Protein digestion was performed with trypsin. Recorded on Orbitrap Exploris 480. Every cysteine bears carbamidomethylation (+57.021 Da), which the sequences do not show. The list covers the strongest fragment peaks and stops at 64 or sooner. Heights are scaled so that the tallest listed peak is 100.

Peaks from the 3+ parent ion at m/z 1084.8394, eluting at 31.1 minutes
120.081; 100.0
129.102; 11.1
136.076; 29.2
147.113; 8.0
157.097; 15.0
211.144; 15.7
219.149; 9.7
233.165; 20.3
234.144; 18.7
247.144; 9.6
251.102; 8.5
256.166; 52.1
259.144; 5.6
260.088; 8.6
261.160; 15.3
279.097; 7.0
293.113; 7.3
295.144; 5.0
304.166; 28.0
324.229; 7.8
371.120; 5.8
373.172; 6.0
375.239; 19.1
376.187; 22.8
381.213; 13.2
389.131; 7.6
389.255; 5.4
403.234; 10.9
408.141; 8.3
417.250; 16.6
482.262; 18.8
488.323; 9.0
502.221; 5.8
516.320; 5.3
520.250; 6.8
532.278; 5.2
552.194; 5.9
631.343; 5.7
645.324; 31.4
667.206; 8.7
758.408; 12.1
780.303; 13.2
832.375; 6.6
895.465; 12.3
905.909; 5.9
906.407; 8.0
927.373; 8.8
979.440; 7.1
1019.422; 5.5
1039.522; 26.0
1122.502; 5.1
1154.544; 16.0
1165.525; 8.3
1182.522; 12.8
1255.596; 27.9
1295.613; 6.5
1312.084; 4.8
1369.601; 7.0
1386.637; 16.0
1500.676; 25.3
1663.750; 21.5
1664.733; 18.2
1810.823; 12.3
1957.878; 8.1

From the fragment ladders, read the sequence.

The precursor, m/z 1084.8394 with charge state 3+, has neutral mass 3251.496 Da.

Take water plus a proton (19.018) as the start and read the y series from the C-terminus:
y1 147.113: +128.095 = K
y2 234.144: +87.031 = S
y3 381.213: +147.069 = F
y4 482.262: +101.049 = T
y5 645.324: +163.062 = Y
y6 758.408: +113.084 = L/I
y7 895.465: +137.057 = H
y9 1039.522: +144.057 = possibly G + S (order not shown)
y10 1154.544: +115.022 = D
y11 1255.596: +101.052 = T
y12 1386.637: +131.041 = M
y13 1500.676: +114.039 = N
y14 1663.750: +163.074 = Y
y15 1810.823: +147.073 = F
y16 1957.878: +147.055 = F
Last y -> MH+ (whole peptide): 1294.63 = residues left unassigned

b ions: N-terminus first, starting mass one proton (1.007):
b? 157.097: +156.090 = possibly R, or G + V (order not shown)
b? 256.166: +99.069 = V
b? 403.234: +147.068 = F
b? 516.320: +113.086 = L/I
b? 631.343: +115.023 = D
b? 1182.522: +551.179 = residues left unassigned
b? 1295.613: +113.091 = L/I

The steps fix (156.090 Da)VFLD(551.179 Da)LFFYNMTD(144.057 Da)HLYTFSK, where a mass stands for residues that they leave open. Mass does not tell L from I, so L stands for either.

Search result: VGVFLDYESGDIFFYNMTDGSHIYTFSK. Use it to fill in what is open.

The gap of 156.090 is VG, calculated 156.090.
The gap of 551.179 is YESGD, calculated 551.186.
The gap of 144.057 is GS, calculated 144.053.
Peptide mass: 3251.480 Da (calculated).

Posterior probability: 90%
Annotation: 120.081 (immonium F) | 256.166 (b3+) | 645.324 (y5+) | 136.076 (immonium Y) | 304.166 (int. GVF) | 1255.596 (y11+) | 1039.522 (y9+) | 1500.676 (y13+) | 376.187 (int. FLD) | 1663.750 (y14+) | 233.165 (int. FL-CO) | 375.239 (a4+) | 482.262 (y4+) | 234.144 (y2+) | 417.250 (int. GVFL) | 1386.637 (y12+) | 1154.544 (y10+) | 261.160 (int. FL) | 157.097 (b2+) | 381.213 (y3+) | 1182.522 (b11+) | 1810.823 (y15+) | 895.465 (y7+) | 758.408 (y6+) | 129.102 (a2+) | 403.234 (b4+) | 219.149 (int. VF-CO) | 247.144 (int. VF) | 488.323 (a5+) | 260.088 (int. SGD) | 251.102 (int. DY-CO) | 408.141 (int. DYE) | 1165.525 (y20++) | 1957.878 (y16+) | 147.113 (y1+) | 906.407 (y15++ iso1) | 389.131 (int. ESGD) | 293.113 (int. YE) | 979.440 (y16++) | 279.097 (int. DY) | 1369.601 (y12-NH3+) | 832.375 (y14++) | 1295.613 (b12+) | 373.172 (int. SGDI) | 905.909 (y15++) | 631.343 (b6+) | 516.320 (b5+) | 295.144 (int. FF)